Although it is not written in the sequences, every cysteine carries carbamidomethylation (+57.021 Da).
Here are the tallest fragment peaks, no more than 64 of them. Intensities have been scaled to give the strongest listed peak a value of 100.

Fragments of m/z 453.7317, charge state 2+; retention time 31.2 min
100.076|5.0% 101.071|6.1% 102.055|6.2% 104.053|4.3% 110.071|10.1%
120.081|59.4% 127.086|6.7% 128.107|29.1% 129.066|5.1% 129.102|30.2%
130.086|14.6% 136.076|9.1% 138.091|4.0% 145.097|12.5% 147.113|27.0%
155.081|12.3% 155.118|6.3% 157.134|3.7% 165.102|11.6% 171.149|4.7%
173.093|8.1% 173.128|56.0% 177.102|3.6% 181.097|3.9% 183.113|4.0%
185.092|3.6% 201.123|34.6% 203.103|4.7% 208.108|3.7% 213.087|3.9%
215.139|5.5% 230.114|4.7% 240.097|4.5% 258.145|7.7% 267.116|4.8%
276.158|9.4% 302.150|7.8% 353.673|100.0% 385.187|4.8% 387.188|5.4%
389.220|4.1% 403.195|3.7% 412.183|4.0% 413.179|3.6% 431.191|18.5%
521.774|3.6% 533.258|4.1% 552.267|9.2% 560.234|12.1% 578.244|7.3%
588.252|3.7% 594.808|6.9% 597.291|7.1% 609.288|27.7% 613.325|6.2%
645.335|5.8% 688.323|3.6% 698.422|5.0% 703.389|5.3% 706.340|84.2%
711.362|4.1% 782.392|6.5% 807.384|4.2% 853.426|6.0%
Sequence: VTPGFEEK, very strong
Mods: none
Calculated monoisotopic mass: 905.4494 Da
Bonds covered: 6 of 7
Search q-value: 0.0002
Protein: Malonate--CoA ligase ACSF3, mitochondrial (ACSF3, Q4G176)
Organism: Homo sapiens
Stretches of unproven order: F5-E6
Assignments: Imm-E at 102.055, Imm-F at 120.081, int. PG-CO at 127.086, y1-H2O at 129.102, y1-NH3 at 130.086, y1 at 147.113, int. PG at 155.081, a2 at 173.128, b2-H2O at 183.113, b2 at 201.123, y2-H2O at 258.145, y2 at 276.158, int. PGF at 302.150, y6 2+ at 353.673, y3-H2O at 387.188, int. TPGF at 403.195, int. PGFE at 431.191, y4 at 552.267, int. PGFEE at 560.234, y5 at 609.288, y6-H2O at 688.323, y6 at 706.340, y7 at 807.384

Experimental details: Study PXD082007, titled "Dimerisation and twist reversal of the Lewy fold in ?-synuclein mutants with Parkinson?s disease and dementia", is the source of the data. Taxonomy: Homo sapiens. Recorded for this sample: material: brain; extract: sarkosyl-insoluble fraction; method: label-free LC-MS/MS, Q Exactive Plus. Digestion enzyme: trypsin. Ion dissociation was performed by HCD.